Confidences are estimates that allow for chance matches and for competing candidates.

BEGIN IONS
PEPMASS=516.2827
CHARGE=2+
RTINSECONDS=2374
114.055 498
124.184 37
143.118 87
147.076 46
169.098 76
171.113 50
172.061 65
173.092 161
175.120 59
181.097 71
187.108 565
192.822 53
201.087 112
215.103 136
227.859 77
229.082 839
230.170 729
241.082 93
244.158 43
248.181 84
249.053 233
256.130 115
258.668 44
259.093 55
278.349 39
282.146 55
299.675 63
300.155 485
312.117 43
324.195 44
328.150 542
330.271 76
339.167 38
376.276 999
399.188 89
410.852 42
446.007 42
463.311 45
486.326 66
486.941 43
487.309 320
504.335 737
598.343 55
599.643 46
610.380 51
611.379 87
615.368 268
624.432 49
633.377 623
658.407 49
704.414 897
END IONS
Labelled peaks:
114.055	b1
143.118	int. VA-CO
171.113	int. VA
187.108	int. DV-CO
201.087	a2
215.103	int. DV
229.082	b2
230.170	tag ion
300.155	a3
328.150	b3
376.276	y1
399.188	b4
486.326	y2-H2O
487.309	y2-NH3
504.335	y2
615.368	y3-H2O
633.377	y3
704.414	y4
Proposed peptides:
* [Acetyl]-ADVAEQK[TMT6plex]: 99%
Modifications: acetylation on the N-terminus and a TMT 6/10/11-plex tag on K7
Formula: C41[13C]4H75N10[15N]O16
Theoretical neutral mass: 1030.5498 Da
Precursor mass error: +1.0 ppm
Explained intensity: 79%
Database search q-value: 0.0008
Protein's organism: Drosophila melanogaster
Precursor neutral mass: 1030.551 Da
Order taken from the database: none

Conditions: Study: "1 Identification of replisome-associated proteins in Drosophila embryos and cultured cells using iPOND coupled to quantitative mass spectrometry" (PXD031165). Sample organism: Drosophila melanogaster. Sample details: extract: iPOND streptavidin pull-down of EdU-labelled nascent chromatin; multiplexed conditions: EdU pulse and thymidine chase replicates. Proteins were subjected to digestion with trypsin. Fragmentation was done with HCD.